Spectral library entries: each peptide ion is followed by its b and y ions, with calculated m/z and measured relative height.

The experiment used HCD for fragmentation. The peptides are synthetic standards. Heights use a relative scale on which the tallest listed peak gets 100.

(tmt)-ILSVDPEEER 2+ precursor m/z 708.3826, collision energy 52
(175.119 100) y1 / (304.162 58) y2 / (343.254 74) b1 / (433.204 17) y3 /
(456.338 33) b2 / (543.370 31) b3 / (562.247 2) y4 / (642.439 3) b4 /
(659.299 47) y5 / (757.466 16) b5

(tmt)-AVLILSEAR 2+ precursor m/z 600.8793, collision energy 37
(175.119 47) y1 / (246.156 100) y2 / (301.207 46) b1 / (375.199 3) y3 /
(400.276 49) b2 / (462.231 7) y4 / (513.360 83) b3 / (575.315 14) y5 /
(626.444 88) b4 / (688.399 17) y6 / (739.528 36) b5 / (801.483 28) y7 /
(826.560 20) b6 / (900.551 27) y8 / (955.603 16) b7 / (1026.640 10) b8

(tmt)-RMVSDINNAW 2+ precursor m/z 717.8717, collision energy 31
(205.097 13) y1 / (276.134 7) y2 / (386.271 3) b1 / (390.177 1) y3 /
(409.723 45) b5 2+ / (466.265 6) b6 2+ / (517.312 2) b2 / (523.287 32) b7 2+ /
(580.308 100) b8 2+ / (615.827 51) b9 2+ / (617.304 1) y5 / (818.439 25) b5 /
(931.523 8) b6 / (1045.566 18) b7 / (1159.609 14) b8 / (1230.646 10) b9

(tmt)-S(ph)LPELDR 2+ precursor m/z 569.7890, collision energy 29
(175.119 100) y1 / (290.146 7) y2 / (397.169 36) b1 / (403.230 35) y3 /
(510.253 13) b2 / (532.273 3) y4 / (607.305 3) b3 / (629.325 50) y5 /
(736.348 22) b4 / (742.409 33) y6 / (849.432 9) b5 / (964.459 36) b6

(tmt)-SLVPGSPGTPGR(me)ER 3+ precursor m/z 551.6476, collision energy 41
(175.119 23) y1 / (304.162 2) y2 / (314.680 17) y5 2+ / (317.202 22) b1 /
(365.204 2) y6 2+ / (393.714 2) y7 2+ / (430.286 68) b2 / (442.241 22) y8 2+ /
(485.757 5) y9 2+ / (514.268 7) y10 2+ / (529.355 100) b3 / (562.794 34) y11 2+ /
(612.328 11) y12 2+ / (626.407 2) b4 / (628.353 13) y5 / (668.870 3) y13 2+ /
(683.429 20) b5 / (729.400 3) y6 / (770.461 16) b6 / (786.422 4) y7 /
(883.474 5) y8 / (924.535 2) b8 / (1027.528 2) y10 / (1124.581 8) y11

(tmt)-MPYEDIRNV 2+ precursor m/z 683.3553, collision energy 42
(232.129 6) y2 / (361.211 66) b1 / (388.230 7) y3 / (458.263 4) b2 /
(501.314 100) y4 / (567.794 3) b7 2+ / (616.341 7) y5 / (621.327 10) b3 /
(624.816 1) b8 2+ / (745.384 2) y6 / (750.369 8) b4 / (865.396 44) b5 /
(908.447 3) y7 / (978.480 2) b6 / (1005.500 18) y8

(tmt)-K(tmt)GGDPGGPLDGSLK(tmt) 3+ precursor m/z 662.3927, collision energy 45
(294.218 2) b1 2+ / (322.728 2) b2 2+ / (351.239 6) b3 2+ / (376.276 33) y1 /
(408.753 100) b4 2+ / (457.279 3) b5 2+ / (485.790 12) b6 2+ / (489.360 12) y2 /
(514.300 18) b7 2+ / (562.827 3) b8 2+ / (576.392 7) y3 / (587.428 7) b1 /
(633.413 32) y4 / (671.364 1) y12 2+ / (676.882 2) b10 2+ / (701.471 4) b3 /
(748.440 17) y5 / (816.498 30) b4 / (861.524 5) y6 / (958.577 3) y7 /
(970.572 4) b6 / (1015.599 2) y8 / (1027.594 6) b7 / (1072.620 2) y9 /
(1169.673 5) y10

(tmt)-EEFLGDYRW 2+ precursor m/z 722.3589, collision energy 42
(205.097 5) y1 / (359.213 32) b1 / (361.198 7) y2 / (488.255 62) b2 /
(524.262 100) y3 / (620.314 3) b8 2+ / (635.324 64) b3 / (696.310 3) y5 /
(748.408 23) b4 / (805.429 15) b5 / (809.394 3) y6 / (920.456 95) b6 /
(956.462 8) y7 / (1083.520 5) b7 / (1085.505 9) y8

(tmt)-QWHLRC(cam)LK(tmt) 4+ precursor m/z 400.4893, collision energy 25
(245.184 1) y2 2+ / (317.522 1) b5 3+ / (325.199 2) y3 2+ / (341.187 12) b3 2+ /
(352.550 19) y6 3+ / (358.229 18) b1 / (370.866 6) b6 3+ / (376.276 31) y1 /
(403.249 15) y4 2+ / (459.791 100) y5 2+ / (475.780 4) b5 2+ / (489.360 7) y2 /
(528.321 53) y6 2+ / (544.308 9) b2 / (555.795 2) b6 2+ / (621.361 5) y7 2+ /
(649.390 3) y3 / (681.367 2) b3

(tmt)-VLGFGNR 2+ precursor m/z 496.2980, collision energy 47
(175.119 88) y1 / (289.162 8) y2 / (329.239 92) b1 / (346.183 13) y3 /
(442.323 41) b2 / (493.252 8) y4 / (499.344 100) b3 / (550.273 19) y5 /
(663.357 21) y6 / (703.434 10) b5

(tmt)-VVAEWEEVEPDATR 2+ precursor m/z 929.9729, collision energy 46
(175.119 70) y1 / (276.167 10) y2 / (329.239 100) b1 / (347.204 80) y3 /
(428.307 52) b2 / (462.231 3) y4 / (499.344 32) b3 / (559.283 29) y5 /
(628.387 42) b4 / (688.326 2) y6 / (787.394 3) y7 / (814.466 10) b5 /
(916.437 2) y8 / (943.509 8) b6 / (1072.551 4) b7 / (1231.559 1) y10